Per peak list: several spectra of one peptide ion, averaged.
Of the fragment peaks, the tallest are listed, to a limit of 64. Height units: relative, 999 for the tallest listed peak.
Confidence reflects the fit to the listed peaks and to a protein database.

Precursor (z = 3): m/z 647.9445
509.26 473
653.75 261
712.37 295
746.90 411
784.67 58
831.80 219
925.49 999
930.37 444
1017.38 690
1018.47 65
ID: [TMT6plex]-DM[Oxidation]GYNVSM[Oxidation]M[Oxidation]ADSTSR, probability 60%
Annotated peaks: 930.37 y8; 1017.38 y9; 509.26 y9^2+; 712.37 b4; 925.49 b6; 653.75 b9^2+; 746.90 b11^2+; 831.80 b13-H2O^2+; 1018.47 y9 isotope

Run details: The specimen is from Zea mays. Fragmentation used: CID. Low-resolution MS/MS; allow 0.5 m/z on fragment masses.